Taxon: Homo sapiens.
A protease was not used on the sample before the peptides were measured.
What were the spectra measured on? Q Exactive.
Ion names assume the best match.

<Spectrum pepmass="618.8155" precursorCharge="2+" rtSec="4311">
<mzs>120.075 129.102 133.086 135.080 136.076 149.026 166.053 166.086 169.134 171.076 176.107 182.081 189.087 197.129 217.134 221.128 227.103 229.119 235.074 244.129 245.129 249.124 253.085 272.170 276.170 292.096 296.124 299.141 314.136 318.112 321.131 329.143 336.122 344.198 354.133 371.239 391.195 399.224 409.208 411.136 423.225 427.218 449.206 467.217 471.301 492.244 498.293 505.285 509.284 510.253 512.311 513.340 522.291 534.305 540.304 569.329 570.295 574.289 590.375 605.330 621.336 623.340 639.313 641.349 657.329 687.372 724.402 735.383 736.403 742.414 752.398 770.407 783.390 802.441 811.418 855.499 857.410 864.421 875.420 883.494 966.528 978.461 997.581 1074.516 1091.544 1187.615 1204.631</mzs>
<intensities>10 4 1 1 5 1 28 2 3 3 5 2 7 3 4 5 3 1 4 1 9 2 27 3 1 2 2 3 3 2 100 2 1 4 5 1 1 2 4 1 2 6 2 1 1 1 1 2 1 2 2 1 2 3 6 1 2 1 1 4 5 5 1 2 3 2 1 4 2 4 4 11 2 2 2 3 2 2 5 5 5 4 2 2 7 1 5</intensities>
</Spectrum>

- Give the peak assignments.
  166.053 [y1 +M[+15.9949]], 253.085 [y2 +S], 354.133 [y3 +T], 467.217 [y4 +L], 245.129 [b2 +FP], 344.198 [b3 +V], 570.295 [b5 +PE], 657.329 [b6 +S], 770.407 [b7 +I], 883.494 [b8 +L], 189.087 [y2-CH4SO], 235.074 [y2-H2O], 336.122 [y3-H2O], 449.206 [y4-H2O], 875.420 [y8-H2O], 639.313 [b6-H2O], 752.398 [b7-H2O], 966.528 [b9-H2O], 217.134 [a2], 742.414 [a7], 855.499 [a8], 296.124 [int(PES-H2O)], 314.136 [int(PES)], 423.225 [int(PVPE)], 427.218 [int(PESI)], 510.253 [int(PVPES)], 540.304 [int(PESIL)], 623.340 [int(PVPESI)], 641.349 [int(PESILT)]

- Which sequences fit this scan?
  FPVPESILTSM[+15.9949] (secure, 99%)

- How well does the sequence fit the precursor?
  Calc. m/z 618.8127, error +4.6 ppm.

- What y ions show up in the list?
  y1, y2, y3 and y4.

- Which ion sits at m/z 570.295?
  The ion b5 accounts for m/z 570.295: the first 5 residues (FPVPE), charge 1+.

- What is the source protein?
  Tryptophan--tRNA ligase, mitochondrial (WARS2, Q9UGM6), residues 204 to 214.